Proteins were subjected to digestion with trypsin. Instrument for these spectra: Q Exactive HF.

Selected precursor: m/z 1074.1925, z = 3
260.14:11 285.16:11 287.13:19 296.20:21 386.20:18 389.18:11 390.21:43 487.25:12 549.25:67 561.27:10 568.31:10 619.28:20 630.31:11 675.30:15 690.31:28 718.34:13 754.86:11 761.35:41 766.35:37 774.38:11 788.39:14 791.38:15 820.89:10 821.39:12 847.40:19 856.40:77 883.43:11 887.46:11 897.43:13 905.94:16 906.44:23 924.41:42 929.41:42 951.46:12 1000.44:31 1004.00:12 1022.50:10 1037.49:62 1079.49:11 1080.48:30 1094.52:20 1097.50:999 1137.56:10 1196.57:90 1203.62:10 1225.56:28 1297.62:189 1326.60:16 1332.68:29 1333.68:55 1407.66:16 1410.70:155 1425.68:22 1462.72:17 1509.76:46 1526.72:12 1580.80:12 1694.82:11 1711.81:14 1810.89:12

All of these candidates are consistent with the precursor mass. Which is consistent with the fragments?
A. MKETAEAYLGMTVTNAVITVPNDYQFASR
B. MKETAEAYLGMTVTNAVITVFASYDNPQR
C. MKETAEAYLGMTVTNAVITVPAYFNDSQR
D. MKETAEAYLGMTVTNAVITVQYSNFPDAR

Option C. Tally of matched b and y ions: 26 for A, 25 for B, 28 for C and 25 for D.

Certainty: 99%
Ions assigned: 260.14 -> b(2)+; 285.16 -> int(NAV); 287.13 -> int(TNA); 386.20 -> int(VTNA); 389.18 -> b(3)+; 390.21 -> y(3)+; 549.25 -> y(9)++; 561.27 -> b(5)+; 619.28 -> y(5)+; 690.31 -> b(6)+; 754.86 -> b(14)-H2O++; 761.35 -> b(7)+; 766.35 -> y(6)+; 820.89 -> b(15)++; 821.39 -> b(15)++ 13C; 847.40 -> b(16)-H2O++; 856.40 -> b(16)++; 897.43 -> b(17)-NH3++; 905.94 -> b(17)++; 906.44 -> b(17)++ 13C; 924.41 -> b(8)+; 929.41 -> y(7)+; 1000.44 -> y(8)+; 1004.00 -> b(19)-H2O++; 1037.49 -> b(9)+; 1079.49 -> y(9)-H2O+; 1080.48 -> y(9)-NH3+; 1094.52 -> b(10)+; 1097.50 -> y(9)+; 1196.57 -> y(10)+; 1225.56 -> b(11)+; 1297.62 -> y(11)+; 1326.60 -> b(12)+; 1407.66 -> b(13)-H2O+; 1410.70 -> y(12)+; 1425.68 -> b(13)+; 1509.76 -> y(13)+; 1526.72 -> b(14)+; 1580.80 -> y(14)+; 1711.81 -> b(16)+